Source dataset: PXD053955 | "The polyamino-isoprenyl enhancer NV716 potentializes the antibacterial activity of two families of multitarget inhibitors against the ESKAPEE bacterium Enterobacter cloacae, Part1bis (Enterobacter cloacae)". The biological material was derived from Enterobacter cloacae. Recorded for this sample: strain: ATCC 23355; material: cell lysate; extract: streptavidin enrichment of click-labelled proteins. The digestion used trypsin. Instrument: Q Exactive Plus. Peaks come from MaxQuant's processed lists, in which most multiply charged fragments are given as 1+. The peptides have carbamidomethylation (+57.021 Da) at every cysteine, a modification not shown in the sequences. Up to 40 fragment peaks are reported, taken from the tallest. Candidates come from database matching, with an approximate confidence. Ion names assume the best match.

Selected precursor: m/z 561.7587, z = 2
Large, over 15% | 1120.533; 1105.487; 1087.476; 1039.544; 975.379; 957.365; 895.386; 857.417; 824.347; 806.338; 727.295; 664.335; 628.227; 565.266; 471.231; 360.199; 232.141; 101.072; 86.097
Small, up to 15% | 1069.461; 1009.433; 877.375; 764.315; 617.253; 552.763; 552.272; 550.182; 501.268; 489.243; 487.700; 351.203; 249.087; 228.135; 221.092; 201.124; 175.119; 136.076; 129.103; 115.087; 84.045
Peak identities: 84.045 immonium E-H2O; 86.097 immonium L/I; 101.072 immonium Q; 175.119 y1+; 228.135 b2+; 232.141 y2+; 360.199 y3+; 471.231 y4-H2O+; 489.243 y4+; 617.253 b6-NH3+; 628.227 y5+; 727.295 y6+; 806.338 y7-H2O+; 824.347 y7+; 877.375 y8-H2O+; 895.386 y8+; 1009.433 y9+
Putative peptide: LNAPVDEQGR and an aluminium ion in place of three protons (+23.958 Da), position not fixed by the fragments (strong)